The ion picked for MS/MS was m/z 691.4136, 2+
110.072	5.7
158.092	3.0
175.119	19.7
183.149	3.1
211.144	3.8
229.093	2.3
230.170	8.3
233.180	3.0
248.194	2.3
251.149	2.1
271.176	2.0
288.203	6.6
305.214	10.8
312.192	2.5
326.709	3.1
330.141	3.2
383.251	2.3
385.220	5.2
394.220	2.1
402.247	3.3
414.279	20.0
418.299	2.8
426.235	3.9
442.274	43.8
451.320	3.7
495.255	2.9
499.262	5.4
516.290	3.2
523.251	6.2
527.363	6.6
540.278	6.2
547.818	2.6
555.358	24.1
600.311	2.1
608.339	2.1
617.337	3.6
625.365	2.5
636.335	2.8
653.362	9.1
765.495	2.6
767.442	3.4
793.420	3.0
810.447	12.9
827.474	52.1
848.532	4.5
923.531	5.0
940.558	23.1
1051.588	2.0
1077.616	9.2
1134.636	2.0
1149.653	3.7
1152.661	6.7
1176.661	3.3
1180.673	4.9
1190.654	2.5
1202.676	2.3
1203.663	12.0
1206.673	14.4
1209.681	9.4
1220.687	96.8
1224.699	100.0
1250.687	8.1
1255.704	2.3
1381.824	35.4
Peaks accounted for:
175.119 → y1 +R
288.203 → y2 +I
402.247 → y3 +N
516.290 → y4 +N
617.337 → y5 +T
827.474 → y7 +PL
940.558 → y8 +L
442.274 → b1 +(tmtpro)-H
555.358 → b2 +L
765.495 → b4 +PL
383.251 → b4²⁺
547.818 → b7²⁺ +TNN
158.092 → y1-NH3
271.176 → y2-NH3
385.220 → y3-NH3
499.262 → y4-NH3
600.311 → y5-NH3
810.447 → y7-NH3
923.531 → y8-NH3
848.532 → b5-H2O
414.279 → a1
527.363 → a2
1381.824 → p
183.149 → int(LP-CO)
211.144 → int(LP)
229.093 → int(NN)
312.192 → int(PLT)
330.141 → int(TNN)
426.235 → int(PLTN)
540.278 → int(PLTNN)
653.362 → int(PLTNNI)
110.072 → imm(H)
305.214 → cleaved tag
Potential peptides:
1. (tmtpro)-HLPLTNNIR	99%
PTMs: a TMTpro tag on the N-terminus | Chemical formula: C55[13C]7H105N17[15N]2O16 | Calculated monoisotopic mass: 1380.8162 Da | Precursor error: -2.6 ppm | Intensity explained: 51% | Cleavages seen: 7 of 8 | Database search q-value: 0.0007 | Measured neutral mass: 1380.813 Da

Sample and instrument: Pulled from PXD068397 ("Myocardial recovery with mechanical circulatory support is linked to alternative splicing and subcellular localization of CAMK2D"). The sample material stems from Homo sapiens. Protease for the digest: trypsin. Acquisition was done on Q Exactive HF-X. Fragment m/z values are singly charged equivalents where a charge could be assigned, and as recorded otherwise.